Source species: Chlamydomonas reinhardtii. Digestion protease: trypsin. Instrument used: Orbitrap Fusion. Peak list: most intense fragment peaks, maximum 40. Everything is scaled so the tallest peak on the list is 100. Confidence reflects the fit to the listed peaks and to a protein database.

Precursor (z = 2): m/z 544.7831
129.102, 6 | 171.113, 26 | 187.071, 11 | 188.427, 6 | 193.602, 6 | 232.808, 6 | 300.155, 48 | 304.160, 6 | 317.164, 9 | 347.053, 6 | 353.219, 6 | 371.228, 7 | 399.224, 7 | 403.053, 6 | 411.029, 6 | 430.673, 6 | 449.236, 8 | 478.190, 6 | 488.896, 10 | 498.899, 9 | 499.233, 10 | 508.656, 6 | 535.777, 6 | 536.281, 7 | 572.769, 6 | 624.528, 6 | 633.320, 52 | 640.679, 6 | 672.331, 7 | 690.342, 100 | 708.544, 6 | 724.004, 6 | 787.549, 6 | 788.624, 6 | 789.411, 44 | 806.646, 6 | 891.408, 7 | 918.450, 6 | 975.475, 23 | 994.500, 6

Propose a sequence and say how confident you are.
LGEVGPSGTSGK (0.99)

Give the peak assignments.
449.236: y(5), 633.320: y(7), 317.164: y(7)++, 690.342: y(8), 789.411: y(9), 918.450: y(10), 975.475: y(11), 171.113: b(2), 300.155: b(3), 399.224: b(4), 129.102: y(1)-H2O, 672.331: y(8)-H2O, 371.228: a(4), 535.777: precursor-H2O++, 187.071: int. GE, 536.281: precursor-H2O++ isotope